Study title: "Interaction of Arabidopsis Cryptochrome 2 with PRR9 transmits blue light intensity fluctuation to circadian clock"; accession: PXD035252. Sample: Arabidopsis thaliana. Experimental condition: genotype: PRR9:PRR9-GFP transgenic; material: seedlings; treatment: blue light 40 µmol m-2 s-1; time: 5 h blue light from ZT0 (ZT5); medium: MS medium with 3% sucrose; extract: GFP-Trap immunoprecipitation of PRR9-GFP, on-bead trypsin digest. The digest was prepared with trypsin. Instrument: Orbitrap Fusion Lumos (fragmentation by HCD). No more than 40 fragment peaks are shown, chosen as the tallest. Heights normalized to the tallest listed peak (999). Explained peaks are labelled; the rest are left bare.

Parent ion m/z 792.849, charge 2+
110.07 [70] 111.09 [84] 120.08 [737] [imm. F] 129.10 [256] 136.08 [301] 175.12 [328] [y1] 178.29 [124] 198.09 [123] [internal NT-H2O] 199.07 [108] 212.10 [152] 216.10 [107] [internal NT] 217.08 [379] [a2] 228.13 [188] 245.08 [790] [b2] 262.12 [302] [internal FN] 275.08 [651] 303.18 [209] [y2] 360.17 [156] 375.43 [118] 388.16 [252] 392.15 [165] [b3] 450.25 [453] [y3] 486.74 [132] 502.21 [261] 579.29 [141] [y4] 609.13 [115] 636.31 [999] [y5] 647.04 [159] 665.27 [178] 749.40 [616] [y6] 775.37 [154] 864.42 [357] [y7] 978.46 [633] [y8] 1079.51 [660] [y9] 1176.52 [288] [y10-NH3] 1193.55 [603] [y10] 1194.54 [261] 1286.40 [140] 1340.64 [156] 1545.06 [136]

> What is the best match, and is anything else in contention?
DEFNTNDLGEFQR (99%)

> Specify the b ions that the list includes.
b2 and b3.

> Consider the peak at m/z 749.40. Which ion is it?
The ion at m/z 749.40 is y6, corresponding to the last 6 residues (LGEFQR), charge 1+.

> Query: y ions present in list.
y1, y2, y3, y4, y5, y6, y7, y8, y9 and y10.

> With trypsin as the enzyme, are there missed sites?
None present.